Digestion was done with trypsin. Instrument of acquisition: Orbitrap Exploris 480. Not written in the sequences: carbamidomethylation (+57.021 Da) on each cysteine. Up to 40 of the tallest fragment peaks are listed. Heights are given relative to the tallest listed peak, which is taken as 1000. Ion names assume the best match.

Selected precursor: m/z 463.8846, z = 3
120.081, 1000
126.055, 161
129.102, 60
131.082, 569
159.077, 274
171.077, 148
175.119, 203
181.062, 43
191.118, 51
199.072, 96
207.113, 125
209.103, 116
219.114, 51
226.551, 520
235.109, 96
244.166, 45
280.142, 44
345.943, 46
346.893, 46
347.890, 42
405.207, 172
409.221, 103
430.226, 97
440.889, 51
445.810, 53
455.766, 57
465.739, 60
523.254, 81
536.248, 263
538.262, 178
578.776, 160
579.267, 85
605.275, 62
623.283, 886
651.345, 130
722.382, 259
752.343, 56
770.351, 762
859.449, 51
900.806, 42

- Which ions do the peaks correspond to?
  120.081 is immonium F, 175.119 is y1, 199.072 is b2-H2O, 280.142 is int. AHA, 409.221 is y3, 430.226 is y7²⁺, 465.739 is y8²⁺, 523.254 is y9²⁺, 538.262 is y4, 578.776 is y10-NH3²⁺, 651.345 is y5, 722.382 is y6, 859.449 is y7

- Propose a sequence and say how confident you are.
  {"ESQDAHAIESFR": 0.99}
Looks chimeric with: SAFSMTER/2 at m/z 464.71, with 159.077 is b2, 405.207 is y3, 536.248 is y4, 623.283 is y5, 770.351 is y6